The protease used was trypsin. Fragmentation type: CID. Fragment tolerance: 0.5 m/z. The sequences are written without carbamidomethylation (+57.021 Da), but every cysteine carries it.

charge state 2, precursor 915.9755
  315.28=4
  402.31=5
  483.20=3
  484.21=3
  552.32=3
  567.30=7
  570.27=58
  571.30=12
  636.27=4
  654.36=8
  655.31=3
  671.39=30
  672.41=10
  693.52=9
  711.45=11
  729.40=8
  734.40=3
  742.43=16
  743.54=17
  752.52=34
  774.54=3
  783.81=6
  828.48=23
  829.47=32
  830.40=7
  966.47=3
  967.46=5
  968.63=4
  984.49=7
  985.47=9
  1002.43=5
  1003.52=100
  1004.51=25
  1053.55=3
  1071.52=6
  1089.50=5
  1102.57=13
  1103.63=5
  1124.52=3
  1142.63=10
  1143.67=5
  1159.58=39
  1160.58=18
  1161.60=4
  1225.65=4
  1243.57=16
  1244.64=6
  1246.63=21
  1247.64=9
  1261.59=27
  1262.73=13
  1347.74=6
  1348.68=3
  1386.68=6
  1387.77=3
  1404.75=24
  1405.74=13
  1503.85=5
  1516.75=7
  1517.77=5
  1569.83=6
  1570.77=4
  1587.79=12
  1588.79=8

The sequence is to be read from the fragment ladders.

Charge 2+ and m/z 915.9755 put the neutral mass of the precursor at 1829.936 Da.

The y ions, taken from the C-terminus, build up from water plus a proton (19.018):
y? 315.28: +296.26 = a gap, left open
y? 402.31: +87.03 = S
y? 570.27: +167.96 = maybe A + P; order not shown
y? 671.39: +101.12 = T
y? 742.43: +71.04 = A
y? 829.47: +87.04 = S
y? 1003.52: +174.05 = a mass that would fit S + S
y? 1102.57: +99.05 = V
y? 1159.58: +57.01 = G
y? 1246.63: +87.05 = S
y? 1347.74: +101.11 = T
y? 1404.75: +57.01 = G
y? 1503.85: +99.10 = V
Beyond the last y ion, up to the whole peptide (MH+): 327.09 = a gap, left open

Take a proton (1.007) as the start and read the b series from the N-terminus:
b? 672.41: +671.40 = a gap, left open
b? 729.40: +56.99 = G
b? 828.48: +99.08 = V
b? 1002.43: +173.95 = a mass that would fit S + S
b? 1089.50: +87.07 = S
b? 1261.59: +172.09 = maybe A + T, or D + G; order not shown
b? 1516.75: +255.16 = maybe R + V; order not shown
b? 1587.79: +71.04 = A
Subtracting water and the last b ion from MH+: 225.14 = maybe K/Q + P; order not shown

Together the steps give <327.09>VGTSGV<173.95>SAT<167.96>SA<225.14>, with each open stretch written as its mass.

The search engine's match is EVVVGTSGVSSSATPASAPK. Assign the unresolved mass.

327.09: EVV, 327.179 by calculation
173.95: SS, 174.064 by calculation
167.96: PA, 168.090 by calculation
225.14: PK, 225.148 by calculation
Peptide mass: 1829.937 Da (calculated).

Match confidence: 0.99
Annotated peaks: [(315.28, "y3"), (402.31, "y4"), (570.27, "y6"), (671.39, "y7"), (742.43, "y8"), (829.47, "y9"), (1003.52, "y11"), (1102.57, "y12"), (1159.58, "y13"), (1246.63, "y14"), (1347.74, "y15"), (1404.75, "y16"), (1503.85, "y17"), (752.52, "y17++"), (672.41, "b7"), (729.40, "b8"), (828.48, "b9"), (1002.43, "b11"), (1089.50, "b12"), (1261.59, "b14"), (1516.75, "b17"), (1587.79, "b18"), (552.32, "y6-H2O"), (985.47, "y11-H2O"), (1386.68, "y16-H2O"), (743.54, "y17-H2O++"), (567.30, "b6-H2O"), (711.45, "b8-H2O"), (984.49, "b11-H2O"), (1071.52, "b12-H2O"), (1243.57, "b14-H2O"), (1569.83, "b18-H2O"), (654.36, "b7-H2O or y7-NH3"), (1142.63, "b13-H2O or y13-NH3"), (571.30, "y6 13C"), (830.40, "y9 13C"), (1004.51, "y11 13C"), (1103.63, "y12 13C"), (1247.64, "y14 13C"), (1262.73, "b14 13C"), (1348.68, "y15 13C"), (1405.74, "y16 13C"), (1517.77, "b17 13C"), (1588.79, "b18 13C")]